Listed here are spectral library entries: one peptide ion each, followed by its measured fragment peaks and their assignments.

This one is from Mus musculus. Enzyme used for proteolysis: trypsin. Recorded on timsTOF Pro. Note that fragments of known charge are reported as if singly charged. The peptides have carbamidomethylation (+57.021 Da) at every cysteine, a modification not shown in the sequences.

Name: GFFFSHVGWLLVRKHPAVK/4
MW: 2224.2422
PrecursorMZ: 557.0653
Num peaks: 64
323.205 6
378.177 5
387.237 5
414.268 8 y4
428.248 4
446.261 12
477.244 18
491.237 5
495.256 21
498.271 8
513.274 6
516.283 5 b13(3+)
520.238 4
545.305 4
614.328 13
618.302 7
620.030 5
624.314 18
642.324 56
663.380 16
671.408 22
674.313 7
714.357 6
727.414 5
737.396 8
750.380 5
750.448 9
755.409 38
768.461 100
770.359 58
902.478 9
915.529 23
918.429 7
938.046 5
1004.461 12
1033.562 6
1047.685 4 y9
1160.764 4 y10
1257.754 7
1295.748 8
1356.827 5
1403.859 41 y12
1462.754 5
1493.878 4
1502.928 24 y13
1504.670 5
1552.747 5
1573.882 7
1579.905 4
1580.906 4
1589.884 8
1639.985 29 y14
1651.918 12
1668.835 10
1669.927 36
1710.005 5 y15-NH3
1720.041 4
1727.017 67 y15
1747.988 4
1856.076 6 y16-H2O
1874.084 47 y16
2003.145 6 y17-H2O
2021.158 89 y17
2222.408 7
Probability correct: 99%

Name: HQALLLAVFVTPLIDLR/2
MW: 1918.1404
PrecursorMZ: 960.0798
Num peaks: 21
266.124 2 b2
288.200 2 y2
337.160 3 b3
422.250 1 a4
450.243 5 b4
535.334 1 a5
563.328 11 b5
676.413 8 b6
726.451 3 y6
747.451 11 b7
827.499 8 y7
846.520 7 b8
926.563 3 y8
994.586 1
1073.632 6 y9
1092.658 2 b10
1172.705 3 y10
1243.737 3 y11
1884.106 1
1902.128 3
1919.144 100 p
Probability correct: 99%